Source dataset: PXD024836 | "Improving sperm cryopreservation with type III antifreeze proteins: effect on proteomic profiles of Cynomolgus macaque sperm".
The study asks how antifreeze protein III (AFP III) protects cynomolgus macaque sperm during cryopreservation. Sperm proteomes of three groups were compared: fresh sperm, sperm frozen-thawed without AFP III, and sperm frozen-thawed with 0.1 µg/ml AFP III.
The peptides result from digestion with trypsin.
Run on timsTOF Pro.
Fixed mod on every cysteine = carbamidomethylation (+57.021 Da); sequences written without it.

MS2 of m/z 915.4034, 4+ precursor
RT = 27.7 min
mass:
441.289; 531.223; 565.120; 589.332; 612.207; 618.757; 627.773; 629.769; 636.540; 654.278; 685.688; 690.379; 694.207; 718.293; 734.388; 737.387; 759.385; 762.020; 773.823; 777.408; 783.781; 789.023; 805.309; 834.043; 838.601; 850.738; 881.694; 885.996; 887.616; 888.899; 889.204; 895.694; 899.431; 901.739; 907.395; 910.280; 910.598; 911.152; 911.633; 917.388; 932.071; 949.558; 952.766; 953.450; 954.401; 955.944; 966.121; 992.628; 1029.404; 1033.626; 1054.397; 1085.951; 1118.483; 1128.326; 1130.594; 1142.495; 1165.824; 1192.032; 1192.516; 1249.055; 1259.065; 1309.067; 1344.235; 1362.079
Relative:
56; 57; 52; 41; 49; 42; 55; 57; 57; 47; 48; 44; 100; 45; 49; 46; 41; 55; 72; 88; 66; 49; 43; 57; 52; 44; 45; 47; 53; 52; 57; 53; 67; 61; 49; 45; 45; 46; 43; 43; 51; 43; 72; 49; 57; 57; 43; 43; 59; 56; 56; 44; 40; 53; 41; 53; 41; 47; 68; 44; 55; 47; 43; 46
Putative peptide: CIHSSAM[Oxidation]PQNYQDSLGHEVIVNN[Ammonia-loss]QCSTNSLQK [less likely] / CIHSSAM[Oxidation]PQNYQDSLGHEVIVNNQ[Ammonia-loss]CSTNSLQK [less likely] / CIHSSAM[Oxidation]PQNYQDSLGHEVIVN[Ammonia-loss]NQCSTNSLQK [less likely]
The fragments leave the site open.
Observed mass: 3657.584 Da
Assignments for the leading candidate: 589.33 y5, 629.77 y11-18(2+), 690.38 y6, 759.39 y7-18, 762.02 b20(3+), 777.41 y7, 911.15 p-17(4+), 952.77 y25(3+), 955.94 y17(2+), 1085.95 b19(2+), 1142.50 b20(2+), 1192.03 b21(2+), 1249.06 b22(2+), 1259.07 y22(2+)